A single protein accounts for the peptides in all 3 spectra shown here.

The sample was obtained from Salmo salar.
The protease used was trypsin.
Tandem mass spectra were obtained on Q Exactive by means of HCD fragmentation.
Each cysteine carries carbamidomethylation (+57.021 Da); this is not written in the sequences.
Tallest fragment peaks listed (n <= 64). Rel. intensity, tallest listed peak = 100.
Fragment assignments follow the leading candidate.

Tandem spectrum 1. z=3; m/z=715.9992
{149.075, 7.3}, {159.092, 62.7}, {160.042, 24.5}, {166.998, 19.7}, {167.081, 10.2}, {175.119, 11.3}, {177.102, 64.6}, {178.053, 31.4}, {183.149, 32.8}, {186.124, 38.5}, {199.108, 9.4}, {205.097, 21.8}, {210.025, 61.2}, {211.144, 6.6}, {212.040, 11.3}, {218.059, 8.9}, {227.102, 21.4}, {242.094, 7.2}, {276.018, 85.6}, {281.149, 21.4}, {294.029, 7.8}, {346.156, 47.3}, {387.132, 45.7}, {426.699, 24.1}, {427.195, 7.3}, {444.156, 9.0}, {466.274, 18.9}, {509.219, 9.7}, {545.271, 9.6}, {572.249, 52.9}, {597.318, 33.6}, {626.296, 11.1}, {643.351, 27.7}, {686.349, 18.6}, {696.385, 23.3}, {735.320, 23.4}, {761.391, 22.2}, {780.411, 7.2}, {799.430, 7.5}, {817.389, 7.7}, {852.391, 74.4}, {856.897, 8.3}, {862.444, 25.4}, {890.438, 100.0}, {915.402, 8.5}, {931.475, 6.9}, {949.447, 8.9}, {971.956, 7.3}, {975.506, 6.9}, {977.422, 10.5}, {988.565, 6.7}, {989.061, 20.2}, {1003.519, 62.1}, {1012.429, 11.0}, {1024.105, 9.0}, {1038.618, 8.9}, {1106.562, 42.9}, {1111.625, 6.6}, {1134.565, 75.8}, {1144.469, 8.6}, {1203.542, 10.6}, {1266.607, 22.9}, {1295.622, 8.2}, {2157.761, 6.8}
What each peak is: 281.149 = y2, 626.296 = y5, 852.391 = y7, 426.699 = y7++, 1012.429 = y8, 205.097 = b2, 761.391 = b7, 890.438 = b8, 1003.519 = b9, 1134.565 = b10, 177.102 = a2, 862.444 = a8, 1106.562 = a10, 346.156 = int(CGK), 387.132 = int(CPE), 444.156 = int(PECG), 509.219 = int(CGKY), 572.249 = int(PECGK)
Top hit: GFLTARDEIMCPECGKYV, probability 99%

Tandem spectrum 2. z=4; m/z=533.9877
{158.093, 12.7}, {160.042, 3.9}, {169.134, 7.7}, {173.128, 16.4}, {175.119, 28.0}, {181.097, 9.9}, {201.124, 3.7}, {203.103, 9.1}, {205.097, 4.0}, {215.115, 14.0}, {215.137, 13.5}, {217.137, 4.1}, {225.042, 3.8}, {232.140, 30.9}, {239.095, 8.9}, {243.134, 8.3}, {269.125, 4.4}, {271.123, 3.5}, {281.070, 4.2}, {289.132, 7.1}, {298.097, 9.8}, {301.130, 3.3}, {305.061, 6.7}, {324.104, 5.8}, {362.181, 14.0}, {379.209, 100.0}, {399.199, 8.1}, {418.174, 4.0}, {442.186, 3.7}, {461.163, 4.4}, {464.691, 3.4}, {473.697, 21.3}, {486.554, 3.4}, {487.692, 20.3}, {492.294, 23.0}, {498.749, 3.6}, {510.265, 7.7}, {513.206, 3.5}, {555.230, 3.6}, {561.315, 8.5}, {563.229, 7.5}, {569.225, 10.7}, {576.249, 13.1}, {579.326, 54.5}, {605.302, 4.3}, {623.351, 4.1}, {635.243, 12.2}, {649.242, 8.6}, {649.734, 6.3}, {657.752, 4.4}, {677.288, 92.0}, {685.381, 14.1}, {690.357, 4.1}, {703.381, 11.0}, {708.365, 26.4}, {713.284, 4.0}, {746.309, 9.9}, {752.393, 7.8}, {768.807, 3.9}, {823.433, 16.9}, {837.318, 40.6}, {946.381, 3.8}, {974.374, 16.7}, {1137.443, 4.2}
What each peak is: 175.119 = y1, 232.140 = y2, 379.209 = y3, 492.294 = y4, 579.326 = y5, 708.365 = y6, 498.749 = y8++, 399.199 = b3, 677.288 = b5, 837.318 = b6, 974.374 = b7, 487.692 = b7++, 1137.443 = b8, 569.225 = b8++, 649.242 = b9++, 713.284 = b10++, 158.093 = y1-NH3, 215.115 = y2-NH3, 362.181 = y3-NH3, 561.315 = y5-H2O, 690.357 = y6-H2O, 768.807 = b11-H2O++, 946.381 = a7, 173.128 = int(SL-CO), 201.124 = int(SL), 205.097 = int(FG), 289.132 = int(CK), 298.097 = int(CH), 301.130 = int(HY), 324.104 = int(YC), 418.174 = int(CKE), 461.163 = int(CHY)
Top hit: (+42.01)-AERYDCHYCKESLFGR, probability 99%

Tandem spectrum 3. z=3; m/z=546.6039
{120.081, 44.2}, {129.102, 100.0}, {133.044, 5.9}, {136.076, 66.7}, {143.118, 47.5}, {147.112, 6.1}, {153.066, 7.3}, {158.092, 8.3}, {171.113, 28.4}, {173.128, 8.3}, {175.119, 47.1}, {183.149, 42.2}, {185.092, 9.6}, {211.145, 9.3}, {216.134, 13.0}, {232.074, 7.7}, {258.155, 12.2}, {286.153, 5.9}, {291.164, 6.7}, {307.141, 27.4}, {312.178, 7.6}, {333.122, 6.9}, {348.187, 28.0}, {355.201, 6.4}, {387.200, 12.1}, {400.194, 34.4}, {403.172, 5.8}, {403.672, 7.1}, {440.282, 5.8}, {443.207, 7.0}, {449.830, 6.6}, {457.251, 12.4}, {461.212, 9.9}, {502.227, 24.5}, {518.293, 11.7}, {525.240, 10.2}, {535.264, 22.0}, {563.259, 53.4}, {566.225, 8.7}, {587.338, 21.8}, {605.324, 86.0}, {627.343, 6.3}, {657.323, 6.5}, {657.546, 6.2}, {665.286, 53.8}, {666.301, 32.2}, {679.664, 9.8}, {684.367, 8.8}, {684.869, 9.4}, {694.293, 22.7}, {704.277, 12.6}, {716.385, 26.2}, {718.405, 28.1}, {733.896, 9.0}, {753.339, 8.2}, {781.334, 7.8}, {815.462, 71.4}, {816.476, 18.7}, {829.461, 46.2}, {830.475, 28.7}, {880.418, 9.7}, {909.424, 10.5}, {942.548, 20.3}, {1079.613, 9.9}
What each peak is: 147.112 = y1, 291.164 = y3, 348.187 = y4, 518.293 = y6, 605.324 = y7, 718.405 = y8, 815.462 = y9, 461.212 = b4, 129.102 = y1-H2O, 216.134 = y2-H2O, 443.207 = b4-H2O, 704.277 = b6-H2O, 403.172 = b7-H2O++, 333.122 = int(CAT), 133.044 = immonium C(cam)
Top hit: KCATCTTPISGLGGSK, probability 99%
Further peaks fit a co-eluting peptide: VAVNSSHILEFKHR [z=3] - 171.113 = b2, 175.119 = y1, 312.178 = y2, 587.338 = y4, 716.385 = y5, 829.461 = y6, 942.548 = y7, 1079.613 = y8

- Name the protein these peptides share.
  Four and a half LIM domains protein 2-like (LOC106574225, A0A1S3MQD0).

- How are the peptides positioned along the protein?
  AERYDCHYCKESLFGR (2-17), KCATCTTPISGLGGSK (220-235), GFLTARDEIMCPECGKYV (262-279).

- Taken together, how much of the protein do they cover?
  They cover 18% of the protein, 50 of its 279 residues.